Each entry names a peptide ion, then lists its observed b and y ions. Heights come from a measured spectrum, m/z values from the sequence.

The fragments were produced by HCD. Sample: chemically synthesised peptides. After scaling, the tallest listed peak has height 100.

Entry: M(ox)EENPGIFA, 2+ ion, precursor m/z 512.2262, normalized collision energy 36
- 237.123 | 100 "y2"
- 277.085 | 29 "b2"
- 406.128 | 20 "b3"
- 520.171 | 70 "b4"
- 674.245 | 38 "b6"
- 787.329 | 18 "b7"

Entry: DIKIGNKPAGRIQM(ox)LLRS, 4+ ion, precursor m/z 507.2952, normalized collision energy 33
- 106.050 | 1 "y1"
- 229.118 | 4 "b2"
- 357.213 | 2 "b3"
- 375.235 | 1 "y3"
- 419.908 | 32 "y11+++"
- 433.758 | 1 "b8++"
- 462.606 | 2 "y12+++"
- 469.277 | 1 "b9++"
- 470.297 | 6 "b4"
- 488.319 | 1 "y4"
- 500.621 | 1 "y13+++"
- 519.628 | 7 "y14+++"
- 527.319 | 2 "b5"
- 545.313 | 10 "y9++"
- 551.315 | 1 "b15+++"
- 557.323 | 22 "y15+++"
- 580.832 | 25 "y10++"
- 589.010 | 1 "b16+++"
- 600.021 | 34 "y16+++"
- 629.358 | 100 "y11++"
- 632.380 | 1 "b12++"
- 635.354 | 1 "y5"
- 637.716 | 1 "y17+++"
- 641.044 | 1 "b17+++"
- 641.362 | 4 "b6"
- 693.406 | 2 "y12++"
- 750.427 | 1 "y13++"
- 769.457 | 4 "b7"
- 778.938 | 6 "y14++"
- 835.480 | 2 "y15++"
- 876.497 | 1 "y7"

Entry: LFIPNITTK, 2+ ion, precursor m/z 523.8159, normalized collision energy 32
- 147.113 | 1 "y1"
- 248.160 | 1 "y2"
- 261.160 | 70 "b2"
- 337.198 | 9 "y6++"
- 349.208 | 7 "y3"
- 374.244 | 2 "b3"
- 393.740 | 5 "y7++"
- 462.292 | 3 "y4"
- 576.335 | 4 "y5"
- 585.340 | 1 "b5"
- 673.388 | 100 "y6"
- 786.472 | 31 "y7"
- 933.540 | 6 "y8"

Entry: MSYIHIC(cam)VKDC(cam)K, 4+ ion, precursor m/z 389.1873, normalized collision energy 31
- 147.113 | 68 "y1"
- 219.080 | 2 "b2"
- 307.143 | 80 "y2"
- 353.841 | 20 "y8+++"
- 373.189 | 5 "b6++"
- 391.535 | 14 "y9+++"
- 405.186 | 6 "y6++"
- 422.170 | 26 "y3"
- 445.890 | 6 "y10+++"
- 461.728 | 16 "y7++"
- 474.900 | 7 "y11+++"
- 530.257 | 100 "y8++"
- 550.265 | 22 "y4"
- 586.799 | 37 "y9++"
- 649.334 | 16 "y5"
- 668.331 | 7 "y10++"
- 809.364 | 36 "y6"
- 922.448 | 35 "y7"

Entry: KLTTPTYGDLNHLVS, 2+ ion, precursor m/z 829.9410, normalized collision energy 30
- 205.118 | 1 "y2"
- 242.186 | 12 "b2"
- 318.202 | 1 "y3"
- 343.234 | 10 "b3"
- 444.282 | 19 "b4"
- 455.261 | 8 "y4"
- 489.251 | 1 "b9++"
- 509.254 | 1 "y9++"
- 541.334 | 1 "b5"
- 569.304 | 3 "y5"
- 602.814 | 1 "b11++"
- 608.304 | 5 "y11++"
- 642.382 | 2 "b6"
- 671.344 | 100 "b12++"
- 682.388 | 3 "y6"
- 727.886 | 57 "b13++"
- 777.420 | 33 "b14++"
- 797.415 | 3 "y7"
- 805.445 | 3 "b7"
- 854.437 | 5 "y8"
- 977.494 | 8 "b9"
- 1017.500 | 3 "y9"
- 1090.578 | 4 "b10"
- 1118.548 | 2 "y10"
- 1204.621 | 34 "b11"
- 1215.600 | 25 "y11"
- 1316.648 | 5 "y12"
- 1341.680 | 5 "b12"
- 1417.696 | 9 "y13"
- 1530.780 | 2 "y14"

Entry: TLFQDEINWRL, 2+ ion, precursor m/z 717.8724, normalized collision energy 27
- 215.139 | 67 "b2"
- 288.203 | 17 "y2"
- 362.207 | 18 "b3"
- 474.282 | 13 "y3"
- 490.266 | 6 "b4"
- 537.272 | 9 "y8++"
- 588.325 | 46 "y4"
- 605.293 | 6 "b5"
- 610.807 | 63 "y9++"
- 652.325 | 4 "b10++"
- 667.349 | 3 "y10++"
- 701.409 | 29 "y5"
- 734.336 | 3 "b6"
- 830.452 | 30 "y6"
- 945.479 | 100 "y7"
- 961.463 | 3 "b8"
- 1073.537 | 64 "y8"
- 1220.606 | 70 "y9"